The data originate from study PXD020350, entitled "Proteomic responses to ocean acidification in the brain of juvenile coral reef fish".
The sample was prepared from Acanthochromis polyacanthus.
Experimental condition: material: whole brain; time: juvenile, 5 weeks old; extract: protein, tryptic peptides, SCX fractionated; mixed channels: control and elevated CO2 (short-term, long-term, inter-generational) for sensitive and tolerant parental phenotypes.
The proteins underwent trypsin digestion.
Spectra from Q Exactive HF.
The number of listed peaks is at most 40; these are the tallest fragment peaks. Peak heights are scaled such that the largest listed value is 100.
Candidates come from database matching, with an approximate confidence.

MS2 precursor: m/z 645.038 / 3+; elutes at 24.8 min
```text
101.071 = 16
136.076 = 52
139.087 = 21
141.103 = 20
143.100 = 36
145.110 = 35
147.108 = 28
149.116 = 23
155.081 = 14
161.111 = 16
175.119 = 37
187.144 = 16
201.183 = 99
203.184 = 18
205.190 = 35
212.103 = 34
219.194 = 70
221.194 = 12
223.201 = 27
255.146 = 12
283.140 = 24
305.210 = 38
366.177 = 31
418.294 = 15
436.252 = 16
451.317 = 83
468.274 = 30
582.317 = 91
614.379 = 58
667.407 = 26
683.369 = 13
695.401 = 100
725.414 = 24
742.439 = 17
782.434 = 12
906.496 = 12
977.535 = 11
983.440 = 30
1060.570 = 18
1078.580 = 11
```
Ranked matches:
1. (+304.21)-YNIPGGATLQYK(+304.21)	99%
Modified residues: an iTRAQ 8-plex tag on the N-terminus and an iTRAQ 8-plex tag on K12 | Calculated monoisotopic mass: 1932.0930 Da | Protein match: peptidylprolyl isomerase (A0A3Q1F1Z6) | Organism: Acanthochromis polyacanthus | Precursor neutral mass: 1932.092 Da | Order not fixed by the main ion series: P4-G6
Fragment assignments:
```text
101.071 = 16 [Imm-Q]
136.076 = 52 [Imm-Y]
139.087 = 21 [?]
141.103 = 20 [?]
143.100 = 36 [?]
145.110 = 35 [?]
147.108 = 28 [?]
149.116 = 23 [?]
155.081 = 14 [internal PG]
161.111 = 16 [?]
175.119 = 37 [?]
187.144 = 16 [?]
201.183 = 99 [?]
203.184 = 18 [?]
205.190 = 35 [?]
212.103 = 34 [internal PGG]
219.194 = 70 [?]
221.194 = 12 [?]
223.201 = 27 [?]
255.146 = 12 [?]
283.140 = 24 [internal PGGA]
305.210 = 38 [intact tag]
366.177 = 31 [?]
418.294 = 15 [?]
436.252 = 16 [?]
451.317 = 83 [y1]
468.274 = 30 [b1]
582.317 = 91 [b2]
614.379 = 58 [y2]
667.407 = 26 [a3]
683.369 = 13 [?]
695.401 = 100 [b3]
725.414 = 24 [y3-NH3]
742.439 = 17 [y3]
782.434 = 12 [?]
906.496 = 12 [b6]
977.535 = 11 [b7]
983.440 = 30 [?]
1060.570 = 18 [b8-H2O]
1078.580 = 11 [b8]
```